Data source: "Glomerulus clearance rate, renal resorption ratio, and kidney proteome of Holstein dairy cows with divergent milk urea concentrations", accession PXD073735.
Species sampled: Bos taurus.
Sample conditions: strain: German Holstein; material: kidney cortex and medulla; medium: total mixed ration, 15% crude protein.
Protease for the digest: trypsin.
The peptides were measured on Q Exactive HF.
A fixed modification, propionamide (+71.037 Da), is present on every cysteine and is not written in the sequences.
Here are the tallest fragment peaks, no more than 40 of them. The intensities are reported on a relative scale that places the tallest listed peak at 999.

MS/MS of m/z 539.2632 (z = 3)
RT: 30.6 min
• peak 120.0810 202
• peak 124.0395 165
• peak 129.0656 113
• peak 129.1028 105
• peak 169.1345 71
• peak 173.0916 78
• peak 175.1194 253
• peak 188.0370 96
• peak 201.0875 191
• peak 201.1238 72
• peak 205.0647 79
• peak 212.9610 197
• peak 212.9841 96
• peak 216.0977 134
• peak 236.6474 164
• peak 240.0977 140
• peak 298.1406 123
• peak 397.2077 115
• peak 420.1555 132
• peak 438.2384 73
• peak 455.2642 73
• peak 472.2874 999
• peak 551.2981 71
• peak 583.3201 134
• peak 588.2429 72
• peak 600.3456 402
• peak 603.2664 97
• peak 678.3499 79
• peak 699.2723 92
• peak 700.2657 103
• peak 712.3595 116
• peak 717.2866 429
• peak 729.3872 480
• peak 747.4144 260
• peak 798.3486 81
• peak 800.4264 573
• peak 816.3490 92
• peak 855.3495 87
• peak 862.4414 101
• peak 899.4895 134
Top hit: GM(ox)QSPAEVAEQPTVR (firm)
Calculated mass: 1614.7672 Da; Error: +0.4 ppm; Matched intensity: 72%; Bond coverage: 9 of 14; Protein's organism: Bos taurus; Neutral mass: 1614.768 Da; Order taken from the database: G1-M2, Q3-S4, P5-A6, P12-V14
Labelled peaks:
• peak 120.0810 202 "unassigned"
• peak 124.0395 165 "unassigned"
• peak 129.0656 113 "unassigned"
• peak 129.1028 105 "unassigned"
• peak 169.1345 71 "unassigned"
• peak 173.0916 78 "internal AE-CO"
• peak 175.1194 253 "y1"
• peak 188.0370 96 "unassigned"
• peak 201.0875 191 "internal AE"
• peak 201.1238 72 "internal TV"
• peak 205.0647 79 "b2"
• peak 212.9610 197 "unassigned"
• peak 212.9841 96 "unassigned"
• peak 216.0977 134 "internal QS"
• peak 236.6474 164 "y4^2"
• peak 240.0977 140 "unassigned"
• peak 298.1406 123 "internal PAE"
• peak 397.2077 115 "internal PAEV"
• peak 420.1555 132 "b4"
• peak 438.2384 73 "unassigned"
• peak 455.2642 73 "y4-NH3"
• peak 472.2874 999 "y4"
• peak 551.2981 71 "unassigned"
• peak 583.3201 134 "y5-NH3"
• peak 588.2429 72 "b6"
• peak 600.3456 402 "y5"
• peak 603.2664 97 "unassigned"
• peak 678.3499 79 "unassigned"
• peak 699.2723 92 "b7-H2O"
• peak 700.2657 103 "b7-NH3"
• peak 712.3595 116 "y6-NH3"
• peak 717.2866 429 "b7"
• peak 729.3872 480 "y6"
• peak 747.4144 260 "unassigned"
• peak 798.3486 81 "b8-H2O"
• peak 800.4264 573 "y7"
• peak 816.3490 92 "b8"
• peak 855.3495 87 "unassigned"
• peak 862.4414 101 "unassigned"
• peak 899.4895 134 "y8"